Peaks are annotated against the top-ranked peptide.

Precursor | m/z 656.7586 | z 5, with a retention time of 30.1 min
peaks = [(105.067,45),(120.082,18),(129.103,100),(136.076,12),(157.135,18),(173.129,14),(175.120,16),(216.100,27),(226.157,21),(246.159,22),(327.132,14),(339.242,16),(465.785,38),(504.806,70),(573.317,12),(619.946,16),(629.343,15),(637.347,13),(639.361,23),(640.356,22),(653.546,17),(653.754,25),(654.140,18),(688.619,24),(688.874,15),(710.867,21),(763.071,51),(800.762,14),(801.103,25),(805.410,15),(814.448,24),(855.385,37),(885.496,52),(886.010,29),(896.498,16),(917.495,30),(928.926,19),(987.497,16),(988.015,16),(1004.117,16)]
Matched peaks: y7++ at 465.785; y23+++ at 917.495; b2 at 216.100; y11++ at 710.867; Imm-F at 120.082; y16++ at 987.497; y1 at 175.120; y10++ at 637.347
Peptide: SQSVKPPELVIKPVQNDM[+15.9949]EVDIPEFLRR
Confidence in the match: 90%
Formula: C145H239N39O45S; Monoisotopic mass: 3278.7333 Da; Precursor error: +7.1 ppm; Share of listed intensity explained: 18%; Bonds covered: 7 of 27; Source protein: Cell division protein FtsZ (ftsZ, A0A8S0WHS3); Protein positions: 320-347; Taxon: Acididesulfobacillus acetoxydans

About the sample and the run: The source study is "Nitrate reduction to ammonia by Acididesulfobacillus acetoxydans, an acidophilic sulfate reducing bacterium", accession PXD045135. organism=Acididesulfobacillus acetoxydans. Sample details: strain: DSM 29876; material: cells; medium: anoxic basal medium with glycerol and yeast extract; time: mid-exponential phase; treatment: nitrate as electron acceptor (20 mM nitrate). Peptides were produced with trypsin as the protease. The instrument in this experiment was Orbitrap Exploris 480; ions were fragmented by HCD.